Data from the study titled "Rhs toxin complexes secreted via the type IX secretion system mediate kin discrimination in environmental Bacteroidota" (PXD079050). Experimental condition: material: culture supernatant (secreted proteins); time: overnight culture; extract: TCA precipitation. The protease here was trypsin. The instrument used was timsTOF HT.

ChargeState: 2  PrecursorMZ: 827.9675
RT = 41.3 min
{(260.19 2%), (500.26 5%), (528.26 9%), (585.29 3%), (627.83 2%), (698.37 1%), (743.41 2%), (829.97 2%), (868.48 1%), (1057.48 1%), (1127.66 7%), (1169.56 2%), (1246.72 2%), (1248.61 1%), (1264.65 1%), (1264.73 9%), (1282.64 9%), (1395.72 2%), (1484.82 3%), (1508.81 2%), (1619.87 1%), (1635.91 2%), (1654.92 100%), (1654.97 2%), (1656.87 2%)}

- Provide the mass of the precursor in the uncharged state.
  1653.920 Da, obtained as 2 × (m/z − 1.00728).

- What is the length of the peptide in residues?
  The peptide has 15 residues.

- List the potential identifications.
  1. GLGYHPQSESLLLLK (confident, 99%)

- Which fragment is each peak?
  y2 (260.19), a5 (500.26), b5 (528.26), b11^2 (585.29), b13^2 (698.37), y10 (1127.66), b11 (1169.56), y11-18 (1246.72), b12-18 (1264.65), y11 (1264.73), b12 (1282.64), b13 (1395.72), y13 (1484.82), b14 (1508.81), prec (1654.92)

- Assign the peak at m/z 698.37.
  The peak at m/z 698.37 is assigned to b13^2, which represents the first 13 residues (GLGYHPQSESLLL), charge 2+.

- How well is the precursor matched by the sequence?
  We calculate m/z 827.9618, so the error is +6.9 ppm.

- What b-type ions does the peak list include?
  b5, b11, b12, b13 and b14.

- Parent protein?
  YaiO family outer membrane beta-barrel protein (yaiO, A0A3M7TK51), residues 120 to 134.